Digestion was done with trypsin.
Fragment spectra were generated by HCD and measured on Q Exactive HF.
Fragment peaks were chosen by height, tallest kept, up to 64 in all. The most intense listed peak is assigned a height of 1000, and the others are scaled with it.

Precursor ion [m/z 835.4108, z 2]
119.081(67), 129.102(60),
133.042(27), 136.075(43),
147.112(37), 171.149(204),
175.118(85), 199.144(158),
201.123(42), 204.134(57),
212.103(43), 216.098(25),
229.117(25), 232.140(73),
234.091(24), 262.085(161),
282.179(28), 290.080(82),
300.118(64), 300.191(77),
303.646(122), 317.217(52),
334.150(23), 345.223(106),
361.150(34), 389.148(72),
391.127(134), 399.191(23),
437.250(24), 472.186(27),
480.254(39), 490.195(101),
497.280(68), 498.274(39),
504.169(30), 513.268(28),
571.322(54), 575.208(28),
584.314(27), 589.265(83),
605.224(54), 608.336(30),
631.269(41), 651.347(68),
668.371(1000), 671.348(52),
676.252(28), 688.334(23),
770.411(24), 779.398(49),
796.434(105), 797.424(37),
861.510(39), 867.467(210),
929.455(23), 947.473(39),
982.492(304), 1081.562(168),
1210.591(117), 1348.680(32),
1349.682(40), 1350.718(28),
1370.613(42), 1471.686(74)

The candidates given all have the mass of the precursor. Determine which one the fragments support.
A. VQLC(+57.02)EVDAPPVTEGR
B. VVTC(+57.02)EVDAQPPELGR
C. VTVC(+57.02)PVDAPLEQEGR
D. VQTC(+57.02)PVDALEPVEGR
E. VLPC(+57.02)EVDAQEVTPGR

The peptide is VVTC(+57.02)EVDAQPPELGR (B). Ion types: b and y; matched: 2 for A, 14 for B, 6 for C, 3 for D and 2 for E.

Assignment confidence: 99%
Labelled peaks: 133.04 is imm(C(cam)), 171.15 is a2, 175.12 is y1, 199.14 is b2, 201.12 is internal VT, 229.12 is internal EV, 232.14 is y2, 234.09 is internal TC(+57.02)-CO, 262.09 is internal TC(+57.02), 282.18 is b3-H2O, 290.08 is internal C(+57.02)E, 300.19 is b3, 345.22 is y3, 361.15 is internal VTC(+57.02), 389.15 is internal C(+57.02)EV, 391.13 is internal TC(+57.02)E, 490.20 is internal VTC(+57.02)E, 571.32 is y5, 589.27 is b5, 651.35 is y6-NH3, 668.37 is y6, 688.33 is b6, 779.40 is y7-NH3, 796.43 is y7, 867.47 is y8, 982.49 is y9, 1081.56 is y10, 1471.69 is y13